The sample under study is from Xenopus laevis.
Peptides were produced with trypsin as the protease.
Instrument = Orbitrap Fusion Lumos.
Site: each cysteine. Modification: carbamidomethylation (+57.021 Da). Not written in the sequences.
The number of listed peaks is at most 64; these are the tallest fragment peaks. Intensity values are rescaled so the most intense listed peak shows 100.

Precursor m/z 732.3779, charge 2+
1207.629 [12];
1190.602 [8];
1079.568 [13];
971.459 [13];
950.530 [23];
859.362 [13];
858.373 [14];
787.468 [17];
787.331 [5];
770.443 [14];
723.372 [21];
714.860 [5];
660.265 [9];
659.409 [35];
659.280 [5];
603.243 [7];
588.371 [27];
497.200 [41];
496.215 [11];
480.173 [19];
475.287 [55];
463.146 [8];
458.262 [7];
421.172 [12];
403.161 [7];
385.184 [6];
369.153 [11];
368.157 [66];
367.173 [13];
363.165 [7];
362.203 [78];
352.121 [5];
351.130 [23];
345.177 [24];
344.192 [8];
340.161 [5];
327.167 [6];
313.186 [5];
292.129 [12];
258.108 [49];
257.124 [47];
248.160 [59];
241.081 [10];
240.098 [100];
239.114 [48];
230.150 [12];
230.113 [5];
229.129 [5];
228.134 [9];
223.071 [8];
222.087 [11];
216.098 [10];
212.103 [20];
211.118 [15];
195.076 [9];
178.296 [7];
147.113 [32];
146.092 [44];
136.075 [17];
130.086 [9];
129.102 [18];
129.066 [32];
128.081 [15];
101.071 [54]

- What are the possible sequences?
  * QQQEYQALLNTK, almost certain

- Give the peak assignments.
  240.10 [b2-NH3] | 362.20 [y3] | 368.16 [b3-NH3] | 248.16 [y2] | 475.29 [y4] | 101.07 [a1] | 258.11 [internal QE] | 239.11 [b2-H2O] | 257.12 [b2] | 497.20 [b4-NH3] | 659.41 [y6] | 147.11 [y1] | 588.37 [y5] | 345.18 [y3-NH3] | 950.53 [y8] | 723.37 [prec-H2O++] | 129.10 [y1-H2O] | 136.08 [Imm-Y] | 787.47 [y7] | 858.37 [b7-H2O] | 770.44 [y7-NH3] | 1079.57 [y9] | 859.36 [b7-NH3] | 971.46 [b8-H2O] | 367.17 [b3-H2O] | 1207.63 [y10] | 292.13 [internal YQ] | 421.17 [internal QEY] | 230.15 [y2-H2O] | 496.22 [b4-H2O] | 216.10 [internal NT] | 228.13 [internal LN] | 130.09 [y1-NH3] | 660.27 [b5-NH3] | 344.19 [y3-H2O] | 1190.60 [y10-NH3] | 458.26 [y4-NH3] | 403.16 [internal QEY-H2O] | 363.17 [internal YQA] | 385.18 [b3] | 313.19 [internal QAL] | 787.33 [b6-H2O] | 659.28 [b5-H2O] | 229.13 [a2] | 230.11 [internal QE-CO]

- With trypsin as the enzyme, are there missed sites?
  The peptide contains none.

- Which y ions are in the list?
  y1, y2, y3, y4, y5, y6, y7, y8, y9 and y10.

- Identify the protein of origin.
  Keratin, type I cytoskeletal 18-A (krt18-a, P08802), residues 357 to 368; the same sequence is also encoded elsewhere (other genes: 4).